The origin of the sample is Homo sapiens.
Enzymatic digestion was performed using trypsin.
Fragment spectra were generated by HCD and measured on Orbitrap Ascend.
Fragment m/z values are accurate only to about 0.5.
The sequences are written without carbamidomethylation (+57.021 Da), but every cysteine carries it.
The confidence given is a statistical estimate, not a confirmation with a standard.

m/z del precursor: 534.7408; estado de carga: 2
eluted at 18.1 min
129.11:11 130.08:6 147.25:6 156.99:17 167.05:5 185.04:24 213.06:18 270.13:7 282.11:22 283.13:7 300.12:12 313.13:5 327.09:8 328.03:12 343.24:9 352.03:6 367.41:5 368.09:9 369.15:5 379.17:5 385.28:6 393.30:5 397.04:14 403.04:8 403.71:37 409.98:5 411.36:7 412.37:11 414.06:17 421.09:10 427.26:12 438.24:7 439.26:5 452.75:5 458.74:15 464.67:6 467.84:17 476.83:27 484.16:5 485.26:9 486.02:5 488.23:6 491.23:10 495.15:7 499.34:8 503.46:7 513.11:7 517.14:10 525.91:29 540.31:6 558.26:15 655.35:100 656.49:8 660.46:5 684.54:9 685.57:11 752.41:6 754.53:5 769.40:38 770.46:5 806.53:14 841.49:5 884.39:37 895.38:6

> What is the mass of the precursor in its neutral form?
1067.467 Da, obtained as 2 × (m/z − 1.00728).

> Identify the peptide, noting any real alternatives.
SPDNPMNQR[+10.0083] [0.99]

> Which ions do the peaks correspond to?
y2 (313.13) | y3 (427.26) | y4 (558.26) | y5 (655.35) | y6 (769.40) | y6^2 (385.28) | y7 (884.39) | y8^2 (491.23) | b3 (300.12) | b4 (414.06) | y6-NH3 (752.41) | b3-H2O (282.11) | b4-NH3 (397.04) | a2 (156.99) | b2 or y1 (185.04) | p-H2O^2 (525.91) | y5 13C (656.49) | y6 13C (770.46)

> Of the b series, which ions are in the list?
b3 and b4.

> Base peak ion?
The annotation at m/z 655.35 is y5, which stands for the last 5 residues (PMNQR), charge 1+.

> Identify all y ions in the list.
y2, y3, y4, y5, y6, y7 and y8.